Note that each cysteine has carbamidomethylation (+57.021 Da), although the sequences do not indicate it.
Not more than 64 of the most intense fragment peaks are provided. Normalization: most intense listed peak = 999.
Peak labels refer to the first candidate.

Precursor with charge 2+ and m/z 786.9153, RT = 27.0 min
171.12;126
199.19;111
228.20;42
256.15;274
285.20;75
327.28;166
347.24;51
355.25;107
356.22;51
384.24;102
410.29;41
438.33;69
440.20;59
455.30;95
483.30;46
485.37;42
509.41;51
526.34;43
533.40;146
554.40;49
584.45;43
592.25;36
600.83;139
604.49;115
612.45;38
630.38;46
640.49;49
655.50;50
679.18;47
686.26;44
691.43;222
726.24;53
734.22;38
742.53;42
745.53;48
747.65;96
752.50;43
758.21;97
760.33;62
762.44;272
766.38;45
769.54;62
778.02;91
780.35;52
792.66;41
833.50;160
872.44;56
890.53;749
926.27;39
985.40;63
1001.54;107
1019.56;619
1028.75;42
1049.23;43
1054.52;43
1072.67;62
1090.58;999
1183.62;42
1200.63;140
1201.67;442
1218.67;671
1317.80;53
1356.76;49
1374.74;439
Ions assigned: 1090.58 (y12), 890.53 (y10), 1218.67 (y13), 1019.56 (y11), 1201.67 (y13-NH3), 1374.74 (y15), 256.15 (b3), 762.44 (y8), 691.43 (y7), 327.28 (a4), 833.50 (y9), 533.40 (y5), 1200.63 (y13-H2O), 600.83 (y13-H2O²⁺), 171.12 (a2), 604.49 (y6), 199.19 (b2), 355.25 (b4), 1001.54 (y11-H2O), 455.30 (a5), 778.02 (precursor-H2O²⁺), 1072.67 (y12-H2O), 872.44 (y10-H2O), 1317.80 (y14), 347.24 (y3), 655.50 (a7), 554.40 (b6), 1356.76 (y15-H2O), 745.53 (y8-NH3), 483.30 (b5), 526.34 (a6), 228.20 (a3)
Putative IDs:
- VVGVQAEGAASAGESLK: confident
Formula: C66H113N19O25 | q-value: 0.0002 | Observed mass: 1571.816 Da | Residues whose order the peaks leave open: G13-E14, S15-K17

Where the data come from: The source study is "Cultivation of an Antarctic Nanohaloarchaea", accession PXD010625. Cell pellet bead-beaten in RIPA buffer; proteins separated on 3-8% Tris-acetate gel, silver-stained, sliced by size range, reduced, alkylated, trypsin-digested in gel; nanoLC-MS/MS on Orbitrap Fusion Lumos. Recorded for this sample: run type: fraction series; organism: Candidatus Nanohaloarchaeum antarcticus with Halorubrum lacusprofundi (enrichment co-culture); material: cells (whole cell protein extract); extract: SDS-PAGE gel slice, in-gel trypsin digest; fraction: gel slice 52-95 kDa. Protein digestion was performed with trypsin. The spectra were recorded on Orbitrap Fusion Lumos. Fragment tolerance: 0.5 m/z.